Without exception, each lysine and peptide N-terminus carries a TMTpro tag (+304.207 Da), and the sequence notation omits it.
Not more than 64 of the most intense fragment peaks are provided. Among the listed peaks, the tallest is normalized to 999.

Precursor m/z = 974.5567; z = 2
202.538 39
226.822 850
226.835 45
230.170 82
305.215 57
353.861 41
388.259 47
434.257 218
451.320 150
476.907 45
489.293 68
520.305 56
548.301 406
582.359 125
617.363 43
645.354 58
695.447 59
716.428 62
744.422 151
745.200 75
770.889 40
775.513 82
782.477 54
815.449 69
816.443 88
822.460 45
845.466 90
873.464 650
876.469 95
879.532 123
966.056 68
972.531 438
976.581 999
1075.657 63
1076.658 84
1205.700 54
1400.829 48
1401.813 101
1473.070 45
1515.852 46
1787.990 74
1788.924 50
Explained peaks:
mz,ion
305.215,whole tag
434.257,b1
451.320,y1
520.305,a2
548.301,b2
582.359,y2
617.363,a3
645.354,b3
695.447,y3
716.428,a4
744.422,b4
782.477,y4
845.466,a5
873.464,b5
879.532,y5
972.531,b6
976.581,y6
1075.657,y7
1076.658,y7 iso1
1400.829,y10
Possible identities:
1. ENPVEVPPSLMK (99%)
Modified residues: only the fixed ones; Precursor mass error: -0.4 ppm; Explained intensity: 65%; Protein: Trigger factor (tig, Q6MH01); Stretches of unproven order: none

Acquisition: Sample origin: Bdellovibrio bacteriovorus HD100. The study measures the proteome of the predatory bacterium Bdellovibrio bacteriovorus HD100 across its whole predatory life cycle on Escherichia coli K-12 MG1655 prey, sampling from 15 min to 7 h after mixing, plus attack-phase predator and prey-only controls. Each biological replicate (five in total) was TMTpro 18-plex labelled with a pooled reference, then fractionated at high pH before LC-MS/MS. Conditions of this sample: strain: HD100 and K-12 MG1655; material: cell pellet; genotype: wild type; medium: Ca/HEPES buffer. The digestion used trypsin. The instrument in this experiment was Orbitrap Fusion Lumos.